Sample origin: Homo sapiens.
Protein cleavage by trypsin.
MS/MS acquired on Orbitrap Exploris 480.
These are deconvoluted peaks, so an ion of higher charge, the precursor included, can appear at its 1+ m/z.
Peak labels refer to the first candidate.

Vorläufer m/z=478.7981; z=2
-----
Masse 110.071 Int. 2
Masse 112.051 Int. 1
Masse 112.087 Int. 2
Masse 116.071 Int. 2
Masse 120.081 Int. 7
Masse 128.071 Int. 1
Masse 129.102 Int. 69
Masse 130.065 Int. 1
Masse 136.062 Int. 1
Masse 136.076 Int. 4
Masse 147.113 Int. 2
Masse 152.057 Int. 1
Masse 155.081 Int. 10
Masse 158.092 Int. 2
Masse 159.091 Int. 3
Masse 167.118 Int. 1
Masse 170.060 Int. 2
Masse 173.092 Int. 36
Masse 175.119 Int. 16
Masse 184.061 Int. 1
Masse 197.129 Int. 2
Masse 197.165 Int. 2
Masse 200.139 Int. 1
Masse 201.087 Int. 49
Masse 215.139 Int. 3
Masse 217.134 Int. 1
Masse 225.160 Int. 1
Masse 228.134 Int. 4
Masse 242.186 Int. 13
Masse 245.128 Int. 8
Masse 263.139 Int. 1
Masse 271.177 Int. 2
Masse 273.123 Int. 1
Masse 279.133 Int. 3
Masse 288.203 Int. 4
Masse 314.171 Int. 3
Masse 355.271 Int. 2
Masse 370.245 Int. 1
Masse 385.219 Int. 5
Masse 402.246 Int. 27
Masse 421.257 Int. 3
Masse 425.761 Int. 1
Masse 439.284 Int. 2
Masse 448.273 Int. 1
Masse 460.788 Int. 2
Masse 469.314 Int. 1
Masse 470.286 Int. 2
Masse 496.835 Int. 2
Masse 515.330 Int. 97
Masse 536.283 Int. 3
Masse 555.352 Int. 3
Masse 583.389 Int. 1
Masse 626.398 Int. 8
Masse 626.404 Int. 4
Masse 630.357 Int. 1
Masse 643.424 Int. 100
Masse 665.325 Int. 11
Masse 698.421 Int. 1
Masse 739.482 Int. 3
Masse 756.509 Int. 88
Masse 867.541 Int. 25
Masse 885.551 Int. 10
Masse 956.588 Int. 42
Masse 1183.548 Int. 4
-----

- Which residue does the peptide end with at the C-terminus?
  Arginine [R].

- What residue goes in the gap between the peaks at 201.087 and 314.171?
  The peaks are 113.084 apart, matching leucine or isoleucine (L/I) with residue mass 113.084.

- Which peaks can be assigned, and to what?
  [(643.424, "y5"), (515.330, "y4"), (756.509, "y6"), (201.087, "b2"), (956.588, "precursor"), (173.092, "a2"), (402.246, "y3"), (867.541, "y7-H2O"), (175.119, "y1"), (242.186, "int LK"), (885.551, "y7"), (626.398, "y5-NH3"), (385.219, "y3-NH3"), (288.203, "y2"), (228.134, "int IN"), (739.482, "y6-NH3"), (555.352, "b5"), (314.171, "b3"), (158.092, "y1-NH3"), (355.271, "int LKI"), (470.286, "precursor-NH3++"), (112.087, "immonium R-NH3"), (271.177, "y2-NH3"), (200.139, "int IN-CO"), (469.314, "int LKIN"), (370.245, "y6-NH3++")]

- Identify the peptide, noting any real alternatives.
  AELKINIR
Match confidence: 0.99

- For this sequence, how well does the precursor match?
  A theoretical m/z of 478.7980 puts the error at +0.2 ppm.

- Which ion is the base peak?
  The peak at m/z 643.424 belongs to y5, i.e. the last 5 residues (KINIR), charge 1+.